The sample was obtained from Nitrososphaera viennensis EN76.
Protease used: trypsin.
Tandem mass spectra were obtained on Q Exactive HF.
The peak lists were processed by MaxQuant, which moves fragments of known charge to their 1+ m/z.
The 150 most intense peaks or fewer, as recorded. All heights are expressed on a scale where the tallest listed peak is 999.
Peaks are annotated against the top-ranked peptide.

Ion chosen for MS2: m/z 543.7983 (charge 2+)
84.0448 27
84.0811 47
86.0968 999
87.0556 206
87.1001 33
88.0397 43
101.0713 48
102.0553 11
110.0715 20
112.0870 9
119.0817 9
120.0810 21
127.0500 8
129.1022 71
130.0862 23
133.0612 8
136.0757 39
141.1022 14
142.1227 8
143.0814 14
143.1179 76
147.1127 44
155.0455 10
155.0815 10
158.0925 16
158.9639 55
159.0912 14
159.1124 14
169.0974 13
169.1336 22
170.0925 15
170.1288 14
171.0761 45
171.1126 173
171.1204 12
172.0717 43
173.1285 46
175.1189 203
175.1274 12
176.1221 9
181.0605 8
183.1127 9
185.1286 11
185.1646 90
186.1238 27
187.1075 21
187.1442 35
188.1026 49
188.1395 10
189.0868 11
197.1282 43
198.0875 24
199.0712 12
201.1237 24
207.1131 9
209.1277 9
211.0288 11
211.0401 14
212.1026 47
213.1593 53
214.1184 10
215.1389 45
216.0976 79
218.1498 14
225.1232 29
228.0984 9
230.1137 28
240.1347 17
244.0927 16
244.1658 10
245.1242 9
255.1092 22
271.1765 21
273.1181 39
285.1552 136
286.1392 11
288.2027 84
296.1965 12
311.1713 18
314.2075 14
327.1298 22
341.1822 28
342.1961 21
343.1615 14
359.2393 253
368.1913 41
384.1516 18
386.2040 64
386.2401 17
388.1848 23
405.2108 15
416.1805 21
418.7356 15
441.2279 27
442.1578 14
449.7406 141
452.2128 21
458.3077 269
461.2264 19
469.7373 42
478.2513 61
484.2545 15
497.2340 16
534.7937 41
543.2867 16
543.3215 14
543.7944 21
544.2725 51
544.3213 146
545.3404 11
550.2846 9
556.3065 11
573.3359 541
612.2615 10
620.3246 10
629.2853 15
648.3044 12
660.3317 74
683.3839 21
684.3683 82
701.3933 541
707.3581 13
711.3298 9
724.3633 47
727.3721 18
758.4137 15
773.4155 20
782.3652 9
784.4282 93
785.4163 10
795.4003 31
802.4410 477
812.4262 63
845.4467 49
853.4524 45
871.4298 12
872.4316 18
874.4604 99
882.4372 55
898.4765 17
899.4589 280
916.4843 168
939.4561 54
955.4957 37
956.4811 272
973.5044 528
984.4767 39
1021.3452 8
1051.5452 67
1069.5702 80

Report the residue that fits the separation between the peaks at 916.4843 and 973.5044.
For a gap of 57.0201, the match is glycine (G), with residue mass 57.0215.

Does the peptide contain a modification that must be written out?
None.

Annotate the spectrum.
y1 +R (175.1189); y2 +L (288.2027); y3 +A (359.2393); y4 +V (458.3077); y5 +D (573.3359); y6 +Q (701.3933); y7 +T (802.4410); y8 +N (916.4843); y9 +G (973.5044); b2 +LG (171.1126); b3 +N (285.1552); b4 +T (386.2040); b6 +QD (629.2853); y1-17 (158.0925); y2-17 (271.1765); y5-17 (556.3065); y6-18 (683.3839); y6-17 (684.3683); y6-18^2 (342.1961); y7-18 (784.4282); y7-17 (785.4163); y8-18 (898.4765); y8-17 (899.4589); y8-18^2 (449.7406); y9-18 (955.4957); y9-17 (956.4811); y9-18^2 (478.2513); b4-18 (368.1913); b5-17 (497.2340); b6-17 (612.2615); b7-17 (711.3298); b8-17 (782.3652); a2 (143.1179); prec-18^2 (534.7937); prec^2 (543.7944); int. GN (172.0717); int. AL (185.1286); int. NT-28 (188.1026); int. NT-18 (198.0875); int. TQ-18 (212.1026); int. NT (216.0976); int. TQ (230.1137); int. QD (244.0927); int. GNT-18 (255.1092); int. GNT (273.1181); int. DVA (286.1392); int. QDV (343.1615); immonium Q-17 (84.0448); immonium L/I (86.0968); immonium N (87.0556); immonium D (88.0397); immonium Q (101.0713); immonium R-17 (112.0870); immonium L/I M+1 (87.1001); y1 M+1 (176.1221)

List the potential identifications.
LGNTQDVALR, probability 0.99

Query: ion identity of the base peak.
The signal at m/z 86.0968 corresponds to immonium L/I, namely the immonium ion of leucine or isoleucine.